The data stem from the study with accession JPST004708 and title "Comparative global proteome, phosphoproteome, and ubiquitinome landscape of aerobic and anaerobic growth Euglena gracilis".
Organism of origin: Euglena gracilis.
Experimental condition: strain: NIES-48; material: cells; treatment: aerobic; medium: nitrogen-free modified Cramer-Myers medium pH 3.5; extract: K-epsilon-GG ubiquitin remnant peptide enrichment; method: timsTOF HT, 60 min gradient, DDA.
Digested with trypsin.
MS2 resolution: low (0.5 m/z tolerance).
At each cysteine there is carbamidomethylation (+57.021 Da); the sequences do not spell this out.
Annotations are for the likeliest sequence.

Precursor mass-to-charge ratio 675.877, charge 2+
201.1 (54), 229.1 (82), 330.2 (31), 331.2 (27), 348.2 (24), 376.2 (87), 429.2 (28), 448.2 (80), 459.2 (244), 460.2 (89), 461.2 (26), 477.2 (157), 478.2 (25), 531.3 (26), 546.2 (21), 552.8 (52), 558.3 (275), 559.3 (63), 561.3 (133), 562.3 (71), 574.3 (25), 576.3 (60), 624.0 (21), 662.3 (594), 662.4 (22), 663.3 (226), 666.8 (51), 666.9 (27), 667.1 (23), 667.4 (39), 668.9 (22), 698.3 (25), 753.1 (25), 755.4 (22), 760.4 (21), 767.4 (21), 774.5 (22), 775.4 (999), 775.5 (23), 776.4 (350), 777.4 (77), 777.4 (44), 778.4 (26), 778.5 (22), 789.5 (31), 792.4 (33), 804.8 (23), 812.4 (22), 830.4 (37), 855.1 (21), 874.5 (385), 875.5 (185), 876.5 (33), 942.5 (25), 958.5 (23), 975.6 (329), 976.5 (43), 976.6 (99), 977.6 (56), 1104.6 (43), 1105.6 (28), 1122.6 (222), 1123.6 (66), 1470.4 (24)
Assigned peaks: {"y(3)+ +CLR": 448.2, "y(4)+ +L": 561.3, "y(5)+ +T": 662.3, "y(6)+ +I": 775.4, "y(7)+ +V": 874.5, "y(8)+ +T": 975.6, "y(9)+ +F": 1122.6, "b(2)+ +DI": 229.1, "b(3)+ +F": 376.2, "b(4)+ +T": 477.2, "b(5)+ +V": 576.3, "y(8)-NH3+": 958.5, "y(9)-H2O+": 1104.6, "b(4)-H2O+": 459.2, "b(5)-H2O+": 558.3, "a(2)+": 201.1, "a(3)+": 348.2, "prec-H2O++": 666.8, "b(4)-H2O+ 13C": 460.2, "b(4)+ 13C": 478.2, "b(5)-H2O+ 13C": 559.3, "y(7)+ 13C": 875.5, "y(8)+ 13C": 976.5, "y(9)+ 13C": 1123.6}
Potential peptides:
#1 DIFTVITLCLR	0.99
Modifications: only the fixed ones; Matched intensity: 71%; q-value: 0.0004; Source protein: Magnesium-chelatase subunit ChlI (chlI, P31205); Location: 311-321